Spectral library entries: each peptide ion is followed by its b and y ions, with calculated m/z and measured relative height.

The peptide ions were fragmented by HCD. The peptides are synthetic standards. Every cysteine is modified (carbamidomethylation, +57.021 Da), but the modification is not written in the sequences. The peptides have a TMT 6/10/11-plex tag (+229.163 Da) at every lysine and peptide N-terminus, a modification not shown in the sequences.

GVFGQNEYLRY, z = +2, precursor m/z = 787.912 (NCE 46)
182.081 20 <y1>
287.192 1000 <b1>
338.182 150 <y2>
386.260 990 <b2>
451.266 300 <y3>
533.328 700 <b3>
590.350 570 <b4>
614.330 160 <y4>
718.409 580 <b5>
743.372 40 <y5>
832.451 370 <b6>
857.415 30 <y6>
961.494 180 <b7>
1042.495 40 <y8>
1124.557 20 <b8>
1189.564 20 <y9>

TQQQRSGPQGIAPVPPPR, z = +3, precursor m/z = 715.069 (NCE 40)
175.119 230 <y1>
233.642 60 <y4^2>
272.172 90 <y2>
331.218 100 <b1>
369.224 150 <y3>
436.251 60 <b5^2>
459.276 90 <b2>
466.277 660 <y4>
479.767 30 <b6^2>
508.278 40 <b7^2>
556.804 30 <b8^2>
565.346 50 <y5>
587.335 100 <b3>
620.833 110 <b9^2>
649.344 520 <b10^2>
662.398 400 <y6>
705.886 380 <b11^2>
714.907 60 <y14^2>
715.394 1000 <b4>
733.436 260 <y7>
741.405 740 <b12^2>
778.936 30 <y15^2>
789.931 170 <b13^2>
839.465 300 <b14^2>
842.966 40 <y16^2>
846.520 60 <y8>
903.541 160 <y9>
906.995 60 <y17^2>
958.527 50 <b6>
985.044 80 <b17^2>
1015.548 30 <b7>
1031.600 40 <y10>
1128.652 70 <y11>
1185.674 100 <y12>
1272.706 130 <y13>
1297.681 40 <b10>
1410.765 10 <b11>
1481.802 30 <b12>

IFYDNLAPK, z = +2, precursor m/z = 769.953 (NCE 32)
343.254 330 <b1>
376.276 100 <y1>
473.328 1000 <y2>
490.323 190 <b2>
544.366 250 <y3>
653.386 90 <b3>
657.450 60 <y4>
768.413 340 <b4>
771.493 210 <y5>
882.456 230 <b5>
886.520 80 <y6>
995.540 270 <b6>
1049.583 110 <y7>
1066.577 410 <b7>
1196.651 180 <y8>

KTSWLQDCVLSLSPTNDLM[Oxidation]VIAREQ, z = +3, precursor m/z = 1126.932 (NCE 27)
147.076 16 <y1>
432.220 97 <y3>
481.297 32 <b4^2>
503.257 258 <y4>
537.839 65 <b5^2>
587.428 16 <b1>
601.869 97 <b6^2>
616.341 145 <y5>
659.382 387 <b7^2>
701.853 339 <y12^2>
715.410 97 <y6>
739.397 371 <b8^2>
745.369 194 <y13^2>
788.932 791 <b9^2>
801.911 32 <y14^2>
845.474 1000 <b10^2>
862.445 65 <y7>
888.990 742 <b11^2>
901.969 48 <y16^2>
945.532 355 <b12^2>
961.587 32 <b4>
975.529 129 <y8>
989.048 984 <b13^2>
1074.671 32 <b5>
1090.556 48 <y9>
1145.119 32 <b16^2>
1202.633 65 <b17^2>
1204.599 32 <y10>
1259.175 32 <b18^2>
1305.647 32 <y11>
1317.757 32 <b7>
1332.693 16 <b19^2>
1382.227 32 <b20^2>
1402.699 355 <y12>
1438.769 32 <b21^2>
1474.287 16 <b22^2>
1489.732 226 <y13>
1576.856 32 <b9>
1602.816 48 <y14>
1689.848 65 <y15>
1802.932 16 <y16>

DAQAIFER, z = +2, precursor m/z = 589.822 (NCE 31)
175.119 1000 <y1>
304.162 60 <y2>
345.197 360 <b1>
416.234 90 <b2>
451.230 60 <y3>
544.293 230 <b3>
564.314 60 <y4>
615.330 670 <b4>
635.351 100 <y5>
728.414 740 <b5>
763.410 80 <y6>
834.447 450 <y7>
875.482 320 <b6>
1004.525 540 <b7>

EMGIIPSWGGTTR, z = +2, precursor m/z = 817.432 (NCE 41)
175.119 360 <y1>
276.167 90 <y2>
359.213 620 <b1>
377.214 20 <y3>
431.214 20 <y8^2>
434.236 50 <y4>
490.253 250 <b2>
491.257 130 <y5>
547.275 1000 <b3>
660.359 900 <b4>
677.337 80 <y6>
764.369 50 <y7>
773.443 430 <b5>
861.421 450 <y8>
957.528 60 <b7>
974.505 130 <y9>
1087.589 40 <y10>
1144.611 110 <y11>
1257.650 20 <b10>
1275.651 160 <y12>

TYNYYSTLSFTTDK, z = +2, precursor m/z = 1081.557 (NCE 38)
331.218 360 <b1>
376.276 1000 <y1>
491.303 160 <y2>
494.281 220 <b2>
592.350 180 <y3>
608.324 550 <b3>
693.398 170 <y4>
771.387 380 <b4>
840.466 140 <y5>
927.498 200 <y6>
934.451 210 <b5>
1021.483 130 <b6>
1040.583 80 <y7>
1122.531 110 <b7>
1141.630 70 <y8>
1228.662 100 <y9>
1235.615 80 <b8>
1322.647 60 <b9>
1391.726 70 <y10>
1554.789 30 <y11>

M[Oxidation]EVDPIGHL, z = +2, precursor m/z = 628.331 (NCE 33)
269.161 830 <y2>
326.182 870 <y3>
439.266 60 <y4>
506.248 80 <b2>
536.319 940 <y5>
562.784 320 <b8^2>
605.317 120 <b3>
651.346 30 <y6>
720.344 1000 <b4>
817.396 90 <b5>
879.457 20 <y8>
930.480 300 <b6>
987.502 510 <b7>

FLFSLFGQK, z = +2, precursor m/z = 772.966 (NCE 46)
376.276 260 <y1>
377.239 1000 <b1>
490.323 510 <b2>
504.334 70 <y2>
561.356 210 <y3>
637.391 290 <b3>
708.424 130 <y4>
724.423 280 <b4>
821.508 30 <y5>
837.507 50 <b5>
908.540 40 <y6>
984.576 20 <b6>
1041.597 10 <b7>
1055.609 20 <y7>

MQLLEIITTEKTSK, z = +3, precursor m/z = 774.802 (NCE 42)
361.211 740 <b1>
376.276 370 <y1>
461.310 160 <y4^2>
463.308 310 <y2>
489.269 1000 <b2>
525.832 80 <y5^2>
564.355 350 <y3>
576.355 100 <y6^2>
602.353 710 <b3>
626.879 190 <y7^2>
683.421 110 <y8^2>
715.437 380 <b4>
739.963 100 <y9^2>
804.485 80 <y10^2>
844.480 770 <b5>
861.027 60 <y11^2>
880.026 50 <b11^2>
917.569 40 <y12^2>
921.613 100 <y4>
930.549 20 <b12^2>
957.564 300 <b6>
974.065 20 <b13^2>
981.598 30 <y13^2>
1050.656 60 <y5>
1070.648 110 <b7>
1151.704 70 <y6>
1171.696 30 <b8>
1252.751 120 <y7>
1365.835 70 <y8>
1478.919 30 <y9>

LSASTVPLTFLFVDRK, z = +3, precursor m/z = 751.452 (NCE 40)
266.692 310 <y2^2>
343.254 586 <b1>
376.276 1000 <y1>
430.286 414 <b2>
501.323 86 <b3>
532.377 207 <y2>
588.355 172 <b4>
647.404 52 <y3>
689.403 431 <b5>
732.942 328 <y10^2>
746.472 69 <y4>
782.477 34 <y11^2>
788.472 552 <b6>
876.516 190 <y13^2>
893.541 121 <y5>
955.551 86 <y15^2>
998.608 86 <b8>
1006.625 86 <y6>
1099.656 86 <b9>
1153.693 86 <y7>
1246.724 52 <b10>
1254.741 121 <y8>
1367.825 52 <y9>
1464.878 362 <y10>
1563.946 34 <y11>

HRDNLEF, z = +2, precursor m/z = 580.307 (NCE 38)
166.086 210 <y1>
295.129 30 <y2>
367.229 80 <b1>
376.704 490 <b4^2>
433.246 230 <b5^2>
497.767 1000 <b6^2>
523.330 40 <b2>
638.357 80 <b3>
752.400 70 <b4>
793.384 90 <y6>
865.484 30 <b5>
994.527 50 <b6>

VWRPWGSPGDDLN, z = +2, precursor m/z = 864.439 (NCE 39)
133.061 90 <y1>
246.145 30 <y2>
329.239 170 <b1>
506.290 50 <b6^2>
515.318 70 <b2>
549.806 70 <b7^2>
598.332 30 <b8^2>
626.843 40 <b9^2>
630.273 120 <y6>
671.419 90 <b3>
684.357 430 <b10^2>
741.870 1000 <b11^2>
798.412 80 <b12^2>
1011.573 30 <b6>
1098.605 70 <b7>
1367.706 20 <b10>
1399.639 50 <y12>
1482.733 60 <b11>

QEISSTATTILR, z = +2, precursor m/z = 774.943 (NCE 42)
175.119 1000 <y1>
288.203 150 <y2>
358.229 590 <b1>
401.287 110 <y3>
487.271 830 <b2>
502.335 80 <y4>
600.355 340 <b3>
603.382 50 <y5>
674.420 80 <y6>
687.387 250 <b4>
774.419 180 <b5>
862.499 70 <y8>
875.467 160 <b6>
946.504 130 <b7>
949.531 180 <y9>
1047.552 80 <b8>
1062.615 130 <y10>
1148.600 50 <b9>
1191.658 120 <y11>